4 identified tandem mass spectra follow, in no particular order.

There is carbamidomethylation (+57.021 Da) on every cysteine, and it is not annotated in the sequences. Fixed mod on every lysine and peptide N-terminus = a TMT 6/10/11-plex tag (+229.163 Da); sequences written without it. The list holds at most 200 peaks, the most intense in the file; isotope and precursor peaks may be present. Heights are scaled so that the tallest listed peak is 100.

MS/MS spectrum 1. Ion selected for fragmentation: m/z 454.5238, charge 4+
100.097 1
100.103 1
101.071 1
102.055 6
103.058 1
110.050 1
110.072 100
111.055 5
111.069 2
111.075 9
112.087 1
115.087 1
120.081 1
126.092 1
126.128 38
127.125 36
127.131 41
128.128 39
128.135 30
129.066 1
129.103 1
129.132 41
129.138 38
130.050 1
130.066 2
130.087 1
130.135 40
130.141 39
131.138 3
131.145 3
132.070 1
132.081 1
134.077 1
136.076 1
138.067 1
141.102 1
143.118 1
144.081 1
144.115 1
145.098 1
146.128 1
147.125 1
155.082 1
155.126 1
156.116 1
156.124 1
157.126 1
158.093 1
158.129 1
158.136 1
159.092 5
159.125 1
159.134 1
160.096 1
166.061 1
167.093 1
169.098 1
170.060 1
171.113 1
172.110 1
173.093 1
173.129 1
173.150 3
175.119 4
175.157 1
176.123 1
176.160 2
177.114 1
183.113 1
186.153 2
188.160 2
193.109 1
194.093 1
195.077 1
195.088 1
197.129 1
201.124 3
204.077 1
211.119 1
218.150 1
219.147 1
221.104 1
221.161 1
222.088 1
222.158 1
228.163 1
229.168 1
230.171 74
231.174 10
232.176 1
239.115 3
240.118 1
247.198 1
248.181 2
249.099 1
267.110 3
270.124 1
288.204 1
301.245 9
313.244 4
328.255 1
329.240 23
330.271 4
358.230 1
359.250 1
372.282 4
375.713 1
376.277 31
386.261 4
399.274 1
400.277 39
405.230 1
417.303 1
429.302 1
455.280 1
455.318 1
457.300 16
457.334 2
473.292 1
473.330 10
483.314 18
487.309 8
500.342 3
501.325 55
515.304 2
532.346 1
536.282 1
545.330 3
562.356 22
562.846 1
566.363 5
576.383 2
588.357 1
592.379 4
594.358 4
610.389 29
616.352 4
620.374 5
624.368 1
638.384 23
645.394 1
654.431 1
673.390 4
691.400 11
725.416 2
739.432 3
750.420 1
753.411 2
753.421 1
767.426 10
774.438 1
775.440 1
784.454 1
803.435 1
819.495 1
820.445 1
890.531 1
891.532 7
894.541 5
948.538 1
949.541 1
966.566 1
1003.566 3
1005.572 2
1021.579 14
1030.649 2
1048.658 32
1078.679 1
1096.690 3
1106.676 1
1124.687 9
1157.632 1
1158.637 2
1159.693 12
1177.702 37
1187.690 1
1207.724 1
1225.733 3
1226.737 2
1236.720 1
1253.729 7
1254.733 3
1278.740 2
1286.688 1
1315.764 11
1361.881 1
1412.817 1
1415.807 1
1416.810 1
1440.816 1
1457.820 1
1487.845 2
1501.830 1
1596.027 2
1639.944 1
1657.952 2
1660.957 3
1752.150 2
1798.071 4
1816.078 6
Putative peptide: VATHEKEWK
Probability correct: 99%
Molecular formula: C75[13C]12H138N17[15N]3O21 | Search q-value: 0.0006 | From protein: Host cell factor 1 (HCFC1, P51610)
Ions assigned: H immonium at 110.072 | tag ion at 230.171 | b3 at 501.325 | tag reporter at 127.131 | tag reporter at 129.132 | tag reporter at 130.135 | b2 at 400.277 | tag reporter at 128.128 | tag reporter at 130.141 | tag reporter at 129.138 | tag reporter at 126.128 | y5 at 1177.702 | tag reporter at 127.125 | y4 at 1048.658 | y1 at 376.277 | tag reporter at 128.135 | a4 at 610.389 | b1 at 329.240 | b4 at 638.384 | y2 at 562.356 | b3-H2O at 483.314 | y5-H2O at 1159.693 | y3 at 691.400 | b5 at 767.426 | tag ion 13C at 231.174 | a3 at 473.330 | a1 at 301.245 | b6 at 1124.687 | H immonium 13C at 111.075 | internal-EK at 487.309 | b7 at 1253.729 | E immonium at 102.055 | b4-H2O at 620.374 | W immonium at 159.092 | a2 at 372.282 | y3-H2O at 673.390 | internal-EKE at 616.352 | a5 at 739.432 | tag reporter at 131.138 | internal-TH at 239.115 | b7 13C at 1254.733 | a7 at 1225.733 | internal-HE at 267.110 | tag reporter at 131.145 | a6 at 1096.690 | y2-NH3 at 545.330 | a7 13C at 1226.737 | internal-THEK at 725.416 | y4-H2O at 1030.649 | internal-HEKE at 753.411 | internal-HE-H2O at 249.099 | internal-HEK at 624.368 | internal-TH-CO at 211.119 | b6²⁺ at 562.846 | internal-TH-H2O at 221.104 | y1-NH3 at 359.250 | internal-AT at 173.093 | y7 at 1415.807 | internal-TH 13C at 240.118 | E immonium 13C at 103.058 | W immonium 13C at 160.096 | b6-H2O at 1106.676 | internal-AT-CO at 145.098 | tag ion 13C2 at 232.176 | internal-AT-H2O at 155.082

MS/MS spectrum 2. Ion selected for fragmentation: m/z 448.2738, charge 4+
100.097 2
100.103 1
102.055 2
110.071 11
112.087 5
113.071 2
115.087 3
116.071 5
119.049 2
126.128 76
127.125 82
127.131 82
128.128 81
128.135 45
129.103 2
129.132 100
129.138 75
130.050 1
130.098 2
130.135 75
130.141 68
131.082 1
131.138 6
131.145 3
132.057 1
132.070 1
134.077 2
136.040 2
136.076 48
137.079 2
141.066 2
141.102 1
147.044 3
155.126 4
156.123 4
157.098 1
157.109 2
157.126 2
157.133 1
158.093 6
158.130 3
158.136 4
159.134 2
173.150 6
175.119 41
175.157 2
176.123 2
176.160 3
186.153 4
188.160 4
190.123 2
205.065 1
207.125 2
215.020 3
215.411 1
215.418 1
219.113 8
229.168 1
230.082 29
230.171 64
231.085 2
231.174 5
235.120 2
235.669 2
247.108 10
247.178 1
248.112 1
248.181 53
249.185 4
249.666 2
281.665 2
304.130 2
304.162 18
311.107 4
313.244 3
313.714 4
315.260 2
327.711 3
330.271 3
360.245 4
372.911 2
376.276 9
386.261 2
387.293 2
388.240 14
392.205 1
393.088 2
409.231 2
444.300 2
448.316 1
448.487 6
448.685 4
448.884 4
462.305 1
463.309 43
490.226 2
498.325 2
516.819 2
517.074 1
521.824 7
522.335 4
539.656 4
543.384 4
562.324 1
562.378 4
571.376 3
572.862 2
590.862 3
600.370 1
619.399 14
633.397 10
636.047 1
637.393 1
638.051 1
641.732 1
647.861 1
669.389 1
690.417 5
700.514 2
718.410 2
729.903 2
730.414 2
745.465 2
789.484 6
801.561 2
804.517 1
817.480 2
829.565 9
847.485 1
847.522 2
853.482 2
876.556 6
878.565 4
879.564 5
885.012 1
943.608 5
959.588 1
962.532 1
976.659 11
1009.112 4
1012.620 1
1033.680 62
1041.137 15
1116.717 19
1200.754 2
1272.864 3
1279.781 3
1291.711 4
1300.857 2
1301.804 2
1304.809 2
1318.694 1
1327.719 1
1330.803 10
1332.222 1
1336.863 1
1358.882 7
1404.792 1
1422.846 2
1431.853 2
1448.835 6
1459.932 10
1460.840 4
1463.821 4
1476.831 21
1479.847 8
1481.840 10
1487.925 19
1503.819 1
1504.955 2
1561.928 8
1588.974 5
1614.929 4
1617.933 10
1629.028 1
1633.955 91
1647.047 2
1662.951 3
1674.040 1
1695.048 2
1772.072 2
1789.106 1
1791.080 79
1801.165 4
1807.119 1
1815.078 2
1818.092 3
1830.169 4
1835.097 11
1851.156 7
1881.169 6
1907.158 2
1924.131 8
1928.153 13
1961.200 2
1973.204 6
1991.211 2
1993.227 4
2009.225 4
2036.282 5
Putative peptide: IKENKGEER
Probability correct: 90%
Molecular formula: C69[13C]12H139N18[15N]3O23 | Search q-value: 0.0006 | From protein: Hexokinase-2 (HK2, P52789)
Ions assigned: tag reporter at 129.132 | tag reporter at 127.131 | tag reporter at 127.125 | tag reporter at 128.128 | tag reporter at 126.128 | tag reporter at 130.135 | tag reporter at 129.138 | tag reporter at 130.141 | tag ion at 230.171 | tag reporter at 128.135 | y1 at 175.119 | y2 at 304.162 | b3 at 829.565 | y1-NH3 at 158.093 | tag reporter at 131.138 | b4 at 943.608 | tag ion 13C at 231.174 | R-NH3 immonium at 112.087 | a5 at 1272.864 | tag reporter at 131.145 | y1 13C at 176.123 | E immonium at 102.055 | b2 at 700.514 | a1 at 315.260 | y1-H2O at 157.109 | b5 at 1300.857 | a3 at 801.561 | y4 at 490.226 | y5 at 847.485

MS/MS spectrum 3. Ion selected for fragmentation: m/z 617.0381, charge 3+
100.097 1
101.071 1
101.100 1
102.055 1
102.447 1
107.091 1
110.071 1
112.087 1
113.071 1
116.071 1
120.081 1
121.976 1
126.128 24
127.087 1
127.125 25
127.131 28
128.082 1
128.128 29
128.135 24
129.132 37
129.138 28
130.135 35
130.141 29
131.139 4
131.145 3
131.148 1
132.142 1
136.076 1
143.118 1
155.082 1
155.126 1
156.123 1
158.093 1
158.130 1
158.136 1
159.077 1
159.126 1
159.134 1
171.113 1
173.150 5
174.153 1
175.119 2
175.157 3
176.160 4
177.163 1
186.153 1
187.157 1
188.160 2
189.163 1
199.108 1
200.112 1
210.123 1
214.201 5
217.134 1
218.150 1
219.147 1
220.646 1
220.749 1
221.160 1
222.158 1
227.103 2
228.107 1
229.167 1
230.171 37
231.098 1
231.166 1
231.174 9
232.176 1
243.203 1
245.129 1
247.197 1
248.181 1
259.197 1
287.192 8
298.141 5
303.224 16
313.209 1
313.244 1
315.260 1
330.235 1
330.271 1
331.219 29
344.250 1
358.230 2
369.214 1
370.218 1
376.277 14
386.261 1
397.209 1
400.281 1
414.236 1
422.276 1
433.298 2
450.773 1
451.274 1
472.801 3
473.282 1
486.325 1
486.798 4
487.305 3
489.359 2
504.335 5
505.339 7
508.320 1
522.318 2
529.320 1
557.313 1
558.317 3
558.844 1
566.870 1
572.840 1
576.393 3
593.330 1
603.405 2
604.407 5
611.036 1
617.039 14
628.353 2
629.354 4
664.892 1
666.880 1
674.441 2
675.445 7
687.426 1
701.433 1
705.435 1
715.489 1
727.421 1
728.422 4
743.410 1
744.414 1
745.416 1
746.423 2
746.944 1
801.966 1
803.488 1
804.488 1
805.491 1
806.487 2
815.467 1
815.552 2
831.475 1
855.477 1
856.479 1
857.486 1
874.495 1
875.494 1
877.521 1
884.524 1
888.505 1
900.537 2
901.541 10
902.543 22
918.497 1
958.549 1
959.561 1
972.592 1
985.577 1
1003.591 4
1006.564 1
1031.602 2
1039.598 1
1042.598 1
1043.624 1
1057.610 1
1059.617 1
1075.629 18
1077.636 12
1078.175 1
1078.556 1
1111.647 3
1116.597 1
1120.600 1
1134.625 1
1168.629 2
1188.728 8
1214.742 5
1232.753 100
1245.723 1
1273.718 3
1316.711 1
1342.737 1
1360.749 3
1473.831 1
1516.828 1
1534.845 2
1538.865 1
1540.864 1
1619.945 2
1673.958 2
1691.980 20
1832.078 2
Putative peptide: QKQEATESLK
Probability correct: 90%
Molecular formula: C72[13C]12H144N17[15N]3O25 | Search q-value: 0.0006 | From protein: A-kinase anchor protein 9 (AKAP9, Q99996)
Ions assigned: tag ion at 230.171 | tag reporter at 129.132 | tag reporter at 130.135 | tag reporter at 130.141 | tag reporter at 128.128 | tag reporter at 127.131 | tag reporter at 129.138 | tag reporter at 127.125 | tag reporter at 126.128 | tag reporter at 128.135 | y1 at 376.277 | parent³⁺ at 617.039 | tag ion 13C at 231.174 | b9-H2O²⁺ at 728.422 | b4²⁺ at 486.798 | tag reporter at 131.139 | b7 at 1273.718 | b8 at 1360.749 | y3 at 576.393 | tag reporter at 131.145 | b1 at 358.230 | b7-H2O²⁺ at 628.353 | y5 at 806.487 | a3 at 815.552 | y2 at 489.359 | b5²⁺ at 522.318 | tag ion 13C2 at 232.176 | b3²⁺ at 422.276 | y6 at 877.521 | a7 at 1245.723 | b6²⁺ at 572.840 | y7 at 1006.564 | y4 at 705.435 | b2 at 715.489 | b8-H2O at 1342.737 | Q immonium at 101.071 | a1 at 330.235 | parent-H2O³⁺ at 611.036 | b9 at 1473.831 | y8 at 1134.625 | y4-H2O at 687.426 | b5 at 1043.624 | b4 at 972.592 | E immonium at 102.055 | tag reporter 13C at 132.142 | tag reporter at 131.148

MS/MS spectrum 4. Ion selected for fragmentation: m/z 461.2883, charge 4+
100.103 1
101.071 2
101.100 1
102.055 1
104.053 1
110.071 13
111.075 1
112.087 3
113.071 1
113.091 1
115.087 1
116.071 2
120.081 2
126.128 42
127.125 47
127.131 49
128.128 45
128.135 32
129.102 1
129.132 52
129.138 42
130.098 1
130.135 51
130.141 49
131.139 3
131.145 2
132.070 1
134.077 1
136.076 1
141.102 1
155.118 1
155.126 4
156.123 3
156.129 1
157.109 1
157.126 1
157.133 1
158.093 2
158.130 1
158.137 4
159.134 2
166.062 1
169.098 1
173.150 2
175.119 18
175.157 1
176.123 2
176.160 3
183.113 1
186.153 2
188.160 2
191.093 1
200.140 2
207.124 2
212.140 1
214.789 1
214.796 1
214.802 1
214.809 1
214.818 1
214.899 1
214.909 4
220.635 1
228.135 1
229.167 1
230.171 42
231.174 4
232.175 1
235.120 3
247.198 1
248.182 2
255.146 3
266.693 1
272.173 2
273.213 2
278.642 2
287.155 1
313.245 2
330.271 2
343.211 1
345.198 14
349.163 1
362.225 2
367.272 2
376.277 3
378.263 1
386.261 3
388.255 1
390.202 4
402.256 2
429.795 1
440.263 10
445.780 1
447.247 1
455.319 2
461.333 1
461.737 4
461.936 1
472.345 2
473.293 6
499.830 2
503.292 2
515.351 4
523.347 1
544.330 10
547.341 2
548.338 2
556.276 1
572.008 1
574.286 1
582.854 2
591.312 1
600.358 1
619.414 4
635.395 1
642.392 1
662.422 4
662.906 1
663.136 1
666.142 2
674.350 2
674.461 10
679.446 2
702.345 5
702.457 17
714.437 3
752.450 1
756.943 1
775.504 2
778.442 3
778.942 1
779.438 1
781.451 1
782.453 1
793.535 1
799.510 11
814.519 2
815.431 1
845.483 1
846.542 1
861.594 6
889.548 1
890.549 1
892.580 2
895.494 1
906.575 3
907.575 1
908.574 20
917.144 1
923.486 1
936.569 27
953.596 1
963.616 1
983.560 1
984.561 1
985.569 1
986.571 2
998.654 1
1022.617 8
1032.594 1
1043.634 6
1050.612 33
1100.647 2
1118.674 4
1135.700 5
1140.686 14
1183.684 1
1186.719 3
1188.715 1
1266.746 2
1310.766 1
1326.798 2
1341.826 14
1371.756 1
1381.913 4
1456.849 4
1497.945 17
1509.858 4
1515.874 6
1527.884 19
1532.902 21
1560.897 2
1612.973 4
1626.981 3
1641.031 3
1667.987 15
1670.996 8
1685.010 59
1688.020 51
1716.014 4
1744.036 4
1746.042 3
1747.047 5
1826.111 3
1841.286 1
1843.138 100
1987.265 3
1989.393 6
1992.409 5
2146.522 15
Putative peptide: DKPHNIFKR
Probability correct: 99%
Molecular formula: C76[13C]12H143N20[15N]3O19 | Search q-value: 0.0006 | From protein: DnaJ homolog subfamily B member 1 (DNAJB1, P25685)
Ions assigned: tag reporter at 129.132 | tag reporter at 130.135 | tag reporter at 130.141 | tag reporter at 127.131 | tag reporter at 127.125 | tag reporter at 128.128 | tag reporter at 129.138 | tag ion at 230.171 | tag reporter at 126.128 | b5 at 1050.612 | tag reporter at 128.135 | b4 at 936.569 | a4 at 908.574 | y1 at 175.119 | b2 at 702.457 | y8 at 1497.945 | b1 at 345.198 | y7 at 1140.686 | H immonium at 110.071 | b3 at 799.510 | a2 at 674.461 | a5 at 1022.617 | y6 at 1043.634 | y3-NH3 at 662.422 | y2-NH3 at 515.351 | tag ion 13C at 231.174 | y5 at 906.575 | tag reporter at 131.139 | R-NH3 immonium at 112.087 | F immonium at 120.081 | y1-NH3 at 158.093 | y3 at 679.446 | y4-NH3 at 775.504 | tag reporter at 131.145 | y1 13C at 176.123 | internal-PHN at 349.163 | b7 at 1310.766 | y5 13C at 907.575 | y2²⁺ at 266.693 | y1-H2O at 157.109 | y5-NH3 at 889.548 | H immonium 13C at 111.075 | y4-NH3²⁺ at 388.255 | b5-H2O at 1032.594 | tag ion 13C2 at 232.175 | R-NH3 immonium 13C at 113.091

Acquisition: Origin (species): Homo sapiens. Enzyme used for proteolysis: trypsin. MS used: Q Exactive HF-X. Where isotope peaks gave a fragment's charge, it was converted to its singly charged m/z.